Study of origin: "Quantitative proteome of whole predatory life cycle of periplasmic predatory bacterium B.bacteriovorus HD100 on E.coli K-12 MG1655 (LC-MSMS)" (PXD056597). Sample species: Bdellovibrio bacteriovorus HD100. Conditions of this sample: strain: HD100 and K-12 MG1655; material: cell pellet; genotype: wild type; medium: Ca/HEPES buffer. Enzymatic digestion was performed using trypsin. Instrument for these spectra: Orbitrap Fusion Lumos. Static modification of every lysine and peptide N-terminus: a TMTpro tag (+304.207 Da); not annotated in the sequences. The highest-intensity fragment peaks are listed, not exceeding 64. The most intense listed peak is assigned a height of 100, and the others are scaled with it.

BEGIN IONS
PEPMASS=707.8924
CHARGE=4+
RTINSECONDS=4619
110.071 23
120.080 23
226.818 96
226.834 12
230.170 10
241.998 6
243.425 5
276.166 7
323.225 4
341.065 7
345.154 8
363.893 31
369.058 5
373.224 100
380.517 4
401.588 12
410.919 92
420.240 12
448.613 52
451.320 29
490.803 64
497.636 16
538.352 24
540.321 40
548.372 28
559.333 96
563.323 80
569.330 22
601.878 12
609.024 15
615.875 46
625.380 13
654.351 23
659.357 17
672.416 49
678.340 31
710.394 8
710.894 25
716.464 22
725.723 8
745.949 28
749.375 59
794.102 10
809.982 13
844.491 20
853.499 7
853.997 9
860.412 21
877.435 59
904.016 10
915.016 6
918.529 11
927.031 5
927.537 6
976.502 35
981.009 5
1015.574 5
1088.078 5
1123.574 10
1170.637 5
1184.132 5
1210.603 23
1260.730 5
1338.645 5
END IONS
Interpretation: DKQHLLFQSFVQADSSITR, probability 0.99
Elemental formula: C114[13C]14H204N30[15N]4O37
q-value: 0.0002
Source protein: Sensory/regulatory protein RpfC (Bd0596, Q6MQ84)
Protein positions: 694-712
Neutral mass: 2827.540 Da
Ion assignments:
mz,ion
373.224,b4^3
559.333,b4^2
410.919,b5^3
490.803,b3^2
877.435,y8
749.375,y7
448.613,b6^3
672.416,b6^2
615.875,b5^2
540.321,b8^3
976.502,y9
678.340,y6
745.949,b7^2
1210.603,y11
120.080,Imm-F
110.071,Imm-H
569.330,b9^3
860.412,y8-17
844.491,b9-18^2
497.636,b7^3
809.982,b8^2
420.240,b1
1123.574,y10
853.997,b9^2+i
276.166,y2
853.499,b9^2
927.537,b10^2+i
927.031,b10^2